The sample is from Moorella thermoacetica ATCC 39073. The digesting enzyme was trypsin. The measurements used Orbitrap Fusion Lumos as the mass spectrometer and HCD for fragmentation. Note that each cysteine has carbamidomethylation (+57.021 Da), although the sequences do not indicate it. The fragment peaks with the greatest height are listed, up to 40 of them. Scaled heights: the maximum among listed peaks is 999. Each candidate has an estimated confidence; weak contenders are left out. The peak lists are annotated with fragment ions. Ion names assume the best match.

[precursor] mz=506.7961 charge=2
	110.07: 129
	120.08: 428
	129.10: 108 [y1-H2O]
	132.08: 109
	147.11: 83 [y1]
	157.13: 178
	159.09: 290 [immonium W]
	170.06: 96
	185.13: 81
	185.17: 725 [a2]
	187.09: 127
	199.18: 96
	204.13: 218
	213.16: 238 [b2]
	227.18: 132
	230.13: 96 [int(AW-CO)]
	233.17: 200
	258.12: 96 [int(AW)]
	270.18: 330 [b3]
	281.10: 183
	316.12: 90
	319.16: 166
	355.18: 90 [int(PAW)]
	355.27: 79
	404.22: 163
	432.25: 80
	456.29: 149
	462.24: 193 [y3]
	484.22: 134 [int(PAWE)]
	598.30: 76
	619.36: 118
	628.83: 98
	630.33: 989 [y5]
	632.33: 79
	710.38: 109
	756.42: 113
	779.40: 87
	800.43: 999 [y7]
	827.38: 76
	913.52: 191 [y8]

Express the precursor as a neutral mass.
1011.578 Da. Working: subtract the proton mass 1.00728 from the m/z, then multiply by 2.

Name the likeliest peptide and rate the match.
VLGLPAWEK (0.99)

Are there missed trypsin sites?
The peptide contains none.